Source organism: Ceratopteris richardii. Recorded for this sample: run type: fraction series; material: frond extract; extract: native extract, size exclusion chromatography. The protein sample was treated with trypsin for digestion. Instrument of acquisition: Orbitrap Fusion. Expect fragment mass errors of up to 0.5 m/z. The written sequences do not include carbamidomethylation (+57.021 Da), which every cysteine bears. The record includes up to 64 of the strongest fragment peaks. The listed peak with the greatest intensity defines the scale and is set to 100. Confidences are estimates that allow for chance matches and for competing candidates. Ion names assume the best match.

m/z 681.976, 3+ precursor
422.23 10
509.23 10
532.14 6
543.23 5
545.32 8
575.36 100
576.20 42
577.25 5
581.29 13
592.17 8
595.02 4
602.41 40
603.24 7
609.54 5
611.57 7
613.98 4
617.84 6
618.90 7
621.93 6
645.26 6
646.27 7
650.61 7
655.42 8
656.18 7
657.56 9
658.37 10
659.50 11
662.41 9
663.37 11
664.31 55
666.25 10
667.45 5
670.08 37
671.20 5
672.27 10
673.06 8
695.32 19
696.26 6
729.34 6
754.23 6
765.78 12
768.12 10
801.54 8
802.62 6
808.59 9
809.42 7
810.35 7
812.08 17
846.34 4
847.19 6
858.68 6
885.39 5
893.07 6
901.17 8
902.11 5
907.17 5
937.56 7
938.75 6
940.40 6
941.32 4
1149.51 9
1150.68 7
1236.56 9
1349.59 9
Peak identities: 695.32 is y6, 812.08 is b15++, 765.78 is y14++, 422.23 is y4, 666.25 is b13-H2O++, 509.23 is y5, 1236.56 is b12, 1349.59 is b13, 808.59 is y7 or y15++, 901.17 is y17++, 545.32 is b11-H2O++, 937.56 is y8, 618.90 is b12++, 645.26 is a7, 940.40 is b18-H2O++, 696.26 is y6 M+1, 621.93 is y11++, 846.34 is b16-H2O++
Best hit: ENSPSGTEGTFEIWSSTSK, 90%
Modifications: none
Chemical formula: C87H130N22O35
Monoisotopic mass: 2042.9069 Da
Intensity explained: 23%
Backbone bonds with an ion: 8 of 18
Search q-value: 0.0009
Precursor neutral mass: 2042.906 Da